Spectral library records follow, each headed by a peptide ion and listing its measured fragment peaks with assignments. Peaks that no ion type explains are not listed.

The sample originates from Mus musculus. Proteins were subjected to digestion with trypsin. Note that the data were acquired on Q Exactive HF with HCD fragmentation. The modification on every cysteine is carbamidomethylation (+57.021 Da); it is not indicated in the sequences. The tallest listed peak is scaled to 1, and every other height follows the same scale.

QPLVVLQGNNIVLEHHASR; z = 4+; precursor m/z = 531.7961
172.071 | 0.16 <internal GN>; 175.118 | 0.83 <y1>; 185.164 | 0.74 <internal LV-CO>; 200.138 | 0.26 <internal NI-CO>
209.091 | 0.16 <b2-NH3>; 213.159 | 0.34 <internal LV>; 228.133 | 0.16 <internal NI>; 242.149 | 0.18 <internal LQ>
286.113 | 0.15 <internal GNN>; 304.155 | 0.39 <y5^2+>; 333.187 | 0.28 <y3>; 420.257 | 0.34 <b4-H2O>
421.241 | 0.43 <b4-NH3>; 425.218 | 0.58 <y7^2+>; 470.245 | 0.51 <y4>; 474.752 | 1.00 <y8^2+>
519.327 | 0.62 <b5-H2O>; 520.312 | 0.26 <b5-NH3>; 522.784 | 0.19 <y9-NH3^2+>; 537.338 | 0.36 <b5>
588.317 | 0.16 <y10^2+>; 589.292 | 0.71 <y5-H2O>; 607.304 | 0.59 <y5>; 632.413 | 0.26 <b6-H2O>
650.423 | 0.16 <b6>; 665.334 | 0.18 <y12-NH3^2+>; 673.848 | 0.32 <y12^2+>; 729.366 | 0.25 <y13-NH3^2+>
736.347 | 0.54 <y6>; 849.431 | 0.71 <y7>; 948.498 | 0.54 <y8>
Assignment confidence: 99%

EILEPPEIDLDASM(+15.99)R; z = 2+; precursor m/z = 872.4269
175.118 | 0.13 <y1>; 199.107 | 0.06 <internal EP-CO>; 201.122 | 0.07 <internal ID-CO>; 215.138 | 0.37 <a2>
225.122 | 0.06 <b2-H2O>; 227.101 | 0.11 <internal EP>; 229.117 | 0.03 <internal ID>; 243.132 | 0.53 <b2>
324.153 | 0.04 <internal EPP>; 338.205 | 0.12 <b3-H2O>; 340.185 | 0.05 <internal LEP>; 356.217 | 0.13 <b3>
416.224 | 0.08 <y4-CH4SO>; 480.222 | 0.09 <y4>; 485.260 | 0.05 <b4>; 549.771 | 0.05 <y10-CH4SO^2+>
581.772 | 0.14 <y10^2+>; 595.249 | 0.03 <y5>; 598.299 | 0.43 <y11-CH4SO^2+>; 630.298 | 1.00 <y11^2+>
644.335 | 0.05 <y6-CH4SO>; 708.332 | 0.06 <y6>; 759.365 | 0.05 <y7-CH4SO>; 808.400 | 0.03 <b7>
823.362 | 0.13 <y7>; 936.439 | 0.06 <y8>; 1001.485 | 0.03 <y9-CH4SO>; 1065.481 | 0.04 <y9>
1098.539 | 0.10 <y10-CH4SO>; 1162.536 | 0.12 <y10>; 1195.592 | 0.50 <y11-CH4SO>; 1241.578 | 0.03 <y11-H2O>
1259.589 | 0.48 <y11>
Assignment confidence: 99%